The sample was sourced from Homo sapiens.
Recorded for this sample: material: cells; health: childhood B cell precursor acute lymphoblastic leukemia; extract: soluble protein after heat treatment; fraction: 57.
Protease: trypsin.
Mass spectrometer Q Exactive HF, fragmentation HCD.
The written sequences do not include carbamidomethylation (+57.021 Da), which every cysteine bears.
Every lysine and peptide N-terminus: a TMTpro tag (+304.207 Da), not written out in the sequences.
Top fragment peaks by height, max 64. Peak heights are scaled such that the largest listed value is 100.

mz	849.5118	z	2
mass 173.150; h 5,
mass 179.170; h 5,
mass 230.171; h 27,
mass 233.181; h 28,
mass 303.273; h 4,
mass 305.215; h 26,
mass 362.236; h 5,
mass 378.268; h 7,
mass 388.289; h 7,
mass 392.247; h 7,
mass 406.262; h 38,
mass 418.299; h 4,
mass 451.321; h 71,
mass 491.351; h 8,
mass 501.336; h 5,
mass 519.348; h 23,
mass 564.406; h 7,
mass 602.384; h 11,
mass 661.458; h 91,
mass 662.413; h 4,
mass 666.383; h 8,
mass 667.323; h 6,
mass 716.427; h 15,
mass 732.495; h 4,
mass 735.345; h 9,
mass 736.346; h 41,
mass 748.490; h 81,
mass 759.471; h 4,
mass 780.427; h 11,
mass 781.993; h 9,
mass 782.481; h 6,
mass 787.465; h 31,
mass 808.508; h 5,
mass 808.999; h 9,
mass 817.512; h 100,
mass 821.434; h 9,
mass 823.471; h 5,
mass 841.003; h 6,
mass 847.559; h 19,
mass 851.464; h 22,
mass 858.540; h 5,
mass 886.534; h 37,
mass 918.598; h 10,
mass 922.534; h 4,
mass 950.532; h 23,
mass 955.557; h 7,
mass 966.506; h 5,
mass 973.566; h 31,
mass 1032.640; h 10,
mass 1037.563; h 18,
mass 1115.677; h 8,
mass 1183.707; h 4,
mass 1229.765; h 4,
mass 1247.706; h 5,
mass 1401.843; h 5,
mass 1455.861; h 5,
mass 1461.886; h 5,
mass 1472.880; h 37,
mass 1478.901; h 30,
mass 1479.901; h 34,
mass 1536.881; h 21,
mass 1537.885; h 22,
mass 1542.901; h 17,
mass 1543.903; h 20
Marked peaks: 305.215 (whole tag), 378.268 (a1), 406.262 (b1), 451.321 (y1), 491.351 (a2), 501.336 (b2-H2O), 519.348 (b2), 564.406 (y2), 602.384 (b3-CH4SO), 661.458 (y3), 666.383 (b3), 716.427 (b4-CH4SO), 748.490 (y4), 780.427 (b4), 787.465 (b5-CH4SO), 817.512 (p-CH4SO^2+), 823.471 (a5), 841.003 (p-NH3^2+), 847.559 (y5), 851.464 (b5), 886.534 (b6-CH4SO), 918.598 (y6), 922.534 (a6), 950.532 (b6), 973.566 (b7-CH4SO), 1032.640 (y7), 1037.563 (b7), 1115.677 (y8-CH4SO), 1183.707 (b9-CH4SO), 1247.706 (b9)
Leading candidate: TLM(ox)NAVSPLK
Reliability: high
Elemental formula: C63[13C]14H134N14[15N]4O21S | Theoretical neutral mass: 1697.0043 Da | Mass error: +2.8 ppm | Intensity explained: 64% | Cleavages seen: 9 of 9 | Protein: WASH complex subunit 5 (WASHC5, Q12768) | Protein positions: 911-920 | Organism: Homo sapiens | Neutral mass: 1697.009 Da | Order taken from the database: none